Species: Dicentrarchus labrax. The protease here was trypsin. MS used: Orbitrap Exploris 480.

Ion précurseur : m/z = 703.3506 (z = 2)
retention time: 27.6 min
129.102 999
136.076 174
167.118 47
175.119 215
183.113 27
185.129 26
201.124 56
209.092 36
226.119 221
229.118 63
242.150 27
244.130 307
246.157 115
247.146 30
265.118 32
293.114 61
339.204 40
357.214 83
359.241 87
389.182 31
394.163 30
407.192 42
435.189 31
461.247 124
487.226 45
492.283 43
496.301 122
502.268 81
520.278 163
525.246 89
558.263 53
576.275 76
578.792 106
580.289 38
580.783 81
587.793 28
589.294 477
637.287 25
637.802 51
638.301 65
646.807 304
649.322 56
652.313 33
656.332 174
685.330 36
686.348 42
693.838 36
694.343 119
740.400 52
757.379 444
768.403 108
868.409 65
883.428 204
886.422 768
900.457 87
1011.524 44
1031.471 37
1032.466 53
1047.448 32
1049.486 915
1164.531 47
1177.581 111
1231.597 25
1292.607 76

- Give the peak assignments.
  y1 +R = 175.119, y2 +A = 246.157, y3 +L = 359.241, y4 +H = 496.301, y5 +C[+57.0215] = 656.332, y6 +T = 757.379, y7 +E = 886.422, y8 +Y = 1049.486, y8++ = 525.246, y9 +K = 1177.581, y9++ = 589.294, y10 +D = 1292.607, y10++ = 646.807, b2 +ID = 229.118, b3 +K = 357.214, b4 +Y = 520.278, b5 +E = 649.322, y7-H2O = 868.409, y8-H2O = 1031.471, y8-NH3 = 1032.466, y9-H2O++ = 580.289, y10-H2O++ = 637.802, b3-H2O = 339.204, b4-H2O = 502.268, a2 = 201.124, a4 = 492.283, parent-H2O++ = 694.343, int LA = 185.129, int DK = 244.130, int YE-CO = 265.118, int YE = 293.114, int YET = 394.163, int DKY = 407.192, Y immonium = 136.076, y10-H2O++ iso1 = 638.301

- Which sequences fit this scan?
  IDKYETC[+57.0215]HLAR
Est. probability: 99%

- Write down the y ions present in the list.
  y1, y2, y3, y4, y5, y6, y7, y8, y9 and y10.

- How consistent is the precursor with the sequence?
  The calculated value is m/z 703.3483, and the resulting error is +3.3 ppm.